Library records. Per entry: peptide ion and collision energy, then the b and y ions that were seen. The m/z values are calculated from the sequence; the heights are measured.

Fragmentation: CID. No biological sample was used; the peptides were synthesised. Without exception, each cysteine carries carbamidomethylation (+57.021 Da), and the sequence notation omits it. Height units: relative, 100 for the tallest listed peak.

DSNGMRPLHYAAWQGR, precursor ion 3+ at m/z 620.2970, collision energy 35
175.119(1) y1
203.066(1) b2
232.140(2) y2
309.161(1) y5++
317.109(1) b3
331.140(1) b6++
344.680(1) y6++
360.199(7) y3
374.131(2) b4
426.212(6) y7++
436.208(1) b8++
494.741(14) y8++
504.738(100) b9++
505.171(100) b5
546.278(31) y4
551.283(2) y9++
586.269(75) b10++
599.809(11) y10++
617.315(5) y5
657.306(35) b12++
661.272(6) b6
677.860(11) y11++
688.353(76) y6
743.380(12) y12++
750.346(4) b13++
758.325(1) b7
828.912(19) y14++
851.416(66) y7
871.409(18) b8
872.428(11) y15++
988.475(2) y8
1008.468(12) b9
1101.559(1) y9
1171.531(1) b10
1198.612(1) y10
1242.568(1) b11

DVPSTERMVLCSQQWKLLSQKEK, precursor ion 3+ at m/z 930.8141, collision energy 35
276.155(2) y2
310.174(3) y5++
312.155(1) b3
393.193(1) b7++
399.187(1) b4
404.250(5) y3
423.258(3) y7++
458.713(1) b8++
487.306(7) y8++
500.235(5) b5
508.247(2) b9++
532.309(3) y4
564.790(3) b10++
580.345(9) y9++
619.341(29) y5
629.278(8) b6
644.375(5) y10++
688.321(4) b12++
708.404(13) y11++
732.425(40) y6
751.920(18) y12++
785.379(12) b7
816.379(35) b14++
831.935(15) y13++
845.509(72) y7
888.477(100) y14++
916.419(17) b8
938.011(5) y15++
973.467(36) b16++
973.604(36) y8
1003.532(11) y16++
1015.488(32) b9
1030.009(14) b17++
1081.582(21) y17++
1086.551(47) b18++
1128.572(29) b10
1130.067(26) b19++
1159.683(39) y9
1194.096(19) b20++
1196.627(12) y19++
1240.143(7) y20++
1258.143(63) b21++
1287.742(9) y10
1288.602(84) b11
1288.670(84) y21++
1322.665(33) b22++
1338.204(3) y22++
1375.634(10) b12
1415.801(5) y11
1502.833(8) y12
1503.693(18) b13
1631.752(11) b14
1662.863(1) y13
1817.831(3) b15
1945.926(1) b16

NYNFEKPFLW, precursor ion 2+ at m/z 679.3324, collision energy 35
205.097(21) y1
278.114(42) b2
318.181(15) y2
392.156(17) b3
410.224(1) y6++
447.211(1) b7++
465.250(1) y3
483.758(1) y7++
539.225(41) b4
562.302(67) y4
577.287(14) b9++
622.311(15) y9++
668.267(32) b5
690.397(35) y5
796.362(28) b6
819.440(56) y6
893.415(2) b7
966.508(53) y7
1040.484(18) b8
1080.551(81) y8
1153.568(100) b9
1243.615(1) y9

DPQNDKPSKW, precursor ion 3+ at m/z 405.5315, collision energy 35
167.100(6) y2++
205.097(9) y1
213.087(16) b2
259.142(63) y4++
323.190(39) y5++
333.192(4) y2
341.146(33) b3
349.659(13) b6++
380.703(23) y6++
398.185(1) b7++
420.224(8) y3
437.725(100) y7++
455.188(9) b4
501.754(100) y8++
505.749(13) b9++
517.277(94) y4
550.280(40) y9++
570.215(17) b5
645.372(2) y5
698.310(6) b6
760.399(1) y6
795.363(1) b7
874.442(1) y7
882.395(1) b8

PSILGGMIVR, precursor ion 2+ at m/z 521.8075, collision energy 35
175.119(3) y1
185.092(8) b2
274.187(3) y2
288.170(1) y5++
298.176(25) b3
373.223(1) y7++
387.271(5) y3
411.260(25) b4
429.765(2) y8++
468.282(5) b5
518.312(1) y4
525.303(1) b6
575.333(22) y5
632.355(100) y6
656.344(5) b7
745.439(56) y7
769.428(2) b8
858.523(25) y8
868.496(3) b9
945.555(11) y9

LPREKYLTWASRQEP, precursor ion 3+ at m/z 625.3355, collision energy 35
211.144(1) b2
245.113(1) y2
312.695(1) b5++
367.245(2) b3
373.172(1) y3
394.227(5) b6++
437.214(14) y7++
450.769(12) b7++
487.738(10) y8++
496.288(7) b4
501.293(26) b8++
529.273(9) y4
544.280(7) y9++
594.332(46) b9++
616.305(48) y5
624.383(1) b5
625.812(1) y10++
629.851(1) b10++
673.367(4) b11++
687.342(37) y6
751.417(9) b12++
754.381(2) y12++
787.446(9) b6
815.447(13) b13++
832.431(5) y13++
873.421(32) y7
879.968(100) b14++
880.958(38) y14++
900.530(9) b7
974.469(12) y8
1001.578(5) b8
1087.553(1) y9
1187.657(1) b9
1250.616(1) y10
1507.754(1) y12

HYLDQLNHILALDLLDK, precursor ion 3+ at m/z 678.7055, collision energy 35
262.140(7) y2
265.124(1) b4++
301.130(23) b2
302.171(4) y5++
329.153(1) b5++
375.224(3) y3
385.695(1) b6++
394.232(1) y7++
414.214(3) b3
450.774(1) y8++
488.308(29) y4
507.316(1) y9++
511.246(100) b8++
529.241(18) b4
567.788(39) b9++
575.845(17) y10++
603.335(8) y5
624.330(29) b10++
632.867(6) y11++
657.299(13) b5
659.849(13) b11++
689.409(1) y12++
716.391(19) b12++
716.419(19) y6
753.438(20) y13++
770.383(8) b6
773.904(40) b13++
787.456(28) y7
810.951(11) y14++
830.446(13) b14++
867.493(75) y15++
884.426(21) b7
886.988(10) b15++
900.540(88) y8
944.502(15) b16++
949.025(50) y16++
1013.624(20) y9
1021.485(9) b8
1134.569(2) b9
1150.683(4) y10
1247.653(2) b10
1264.726(2) y11
1318.690(1) b11
1377.810(1) y12
1431.774(1) b12

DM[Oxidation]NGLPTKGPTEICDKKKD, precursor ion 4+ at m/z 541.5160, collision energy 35
173.448(1) y4+++
195.621(1) y3++
211.790(1) y5+++
259.668(1) y4++
262.140(1) y2
263.070(5) b2
265.134(1) y6+++
317.182(1) y5++
345.843(1) y8+++
377.113(1) b3
379.525(1) y9+++
390.235(1) y3
397.197(1) y6++
411.876(1) y10+++
434.134(2) b4
437.210(1) b8++
473.582(4) y12+++
507.264(2) y13+++
514.247(2) b10++
518.261(4) y8++
518.330(4) y4
539.615(1) y14+++
547.218(3) b5
568.784(1) y9++
577.310(3) y15+++
591.943(1) b16+++
617.311(7) y10++
629.293(17) b12++
633.357(2) y5
634.641(100) b17+++
644.271(1) b6
645.822(11) y11++
677.340(2) b18+++
683.343(1) y18+++
685.835(1) b13++
709.869(6) y12++
745.319(1) b7
760.393(3) y13++
765.850(2) b14++
793.387(2) y6
808.919(20) y14++
823.363(1) b15++
865.461(1) y15++
873.413(1) b8
887.411(1) b16++
893.972(1) y16++
906.471(1) y7
930.435(1) b9
951.458(1) b17++
1015.506(1) b18++
1027.488(1) b10
1035.514(1) y8
1128.535(1) b11
1136.562(1) y9
1233.614(1) y10
1257.578(1) b12
1290.636(1) y11
1370.662(1) b13

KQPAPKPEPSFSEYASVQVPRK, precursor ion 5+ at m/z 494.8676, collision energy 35
147.113(2) y1
152.111(1) y2++
167.117(1) y4+++
177.610(1) b3++
213.129(1) b4++
242.826(1) y6+++
249.822(1) b7+++
250.171(1) y4++
257.161(4) b2
271.836(1) y7+++
292.836(1) b8+++
295.515(3) y8+++
303.214(1) y2
314.200(2) y5++
325.187(2) b9+++
325.703(2) b6++
349.870(30) y9+++
354.198(11) b10+++
354.214(11) b3
363.735(7) y6++
374.229(1) b7++
400.267(7) y3
403.221(4) b11+++
407.251(40) y7++
421.895(51) y11+++
425.251(5) b4
432.231(25) b12+++
438.751(11) b8++
442.769(56) y8++
470.917(44) y12+++
475.245(19) b13+++
487.277(5) b9++
499.335(2) y4
522.303(42) b5
524.301(100) y9++
529.600(22) b14+++
530.793(52) b10++
553.279(16) b15+++
575.293(2) y15+++
582.290(6) b16+++
588.822(53) y10++
604.327(87) b11++
607.644(1) y16+++
615.312(2) b17+++
627.394(3) y5
632.338(78) y11++
647.843(19) b12++
650.342(4) y17+++
650.398(4) b6
682.693(2) y18+++
705.872(20) y12++
712.364(59) b13++
723.372(1) b20+++
726.462(1) y6
738.723(1) y20+++
747.451(1) b7
749.388(1) y13++
775.406(1) b21+++
781.409(1) y21+++
793.896(5) b14++
813.494(1) y7
829.415(1) b15++
862.436(1) y15++
876.494(1) b8
884.531(1) y8
922.465(1) b17++
1023.536(1) y18++
1207.647(1) b11